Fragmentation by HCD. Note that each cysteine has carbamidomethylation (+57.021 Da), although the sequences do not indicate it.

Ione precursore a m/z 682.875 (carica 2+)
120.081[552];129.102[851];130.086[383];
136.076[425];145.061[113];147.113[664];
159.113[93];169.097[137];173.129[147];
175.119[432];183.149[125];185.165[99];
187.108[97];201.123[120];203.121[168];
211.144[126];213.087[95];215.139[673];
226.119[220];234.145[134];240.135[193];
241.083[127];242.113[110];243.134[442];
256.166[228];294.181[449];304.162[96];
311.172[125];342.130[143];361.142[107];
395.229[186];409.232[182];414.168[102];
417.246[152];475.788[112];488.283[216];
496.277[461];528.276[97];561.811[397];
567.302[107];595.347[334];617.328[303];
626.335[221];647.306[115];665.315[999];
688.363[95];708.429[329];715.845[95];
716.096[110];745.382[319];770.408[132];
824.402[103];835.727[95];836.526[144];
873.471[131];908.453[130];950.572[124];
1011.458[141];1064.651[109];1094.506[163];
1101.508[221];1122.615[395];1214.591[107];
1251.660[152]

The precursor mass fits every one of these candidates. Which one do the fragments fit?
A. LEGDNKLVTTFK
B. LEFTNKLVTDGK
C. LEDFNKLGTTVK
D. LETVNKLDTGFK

LEGDNKLVTTFK, labeled A.

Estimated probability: 99%
Annotated peaks:
imm F 120.081
y1-H2O 129.102
y1-NH3 130.086
y1 147.113
int(VT-CO) 173.129
int(VT) 201.123
a2 215.139
b2 243.134
y2 294.181
y3 395.229
y8²⁺ 475.788
y4 496.277
y10²⁺ 561.811
y5 595.347
y11-H2O²⁺ 617.328
y11²⁺ 626.335
y6 708.429
b7 770.408
y7 836.526
y8 950.572
y10 1122.615
y11 1251.660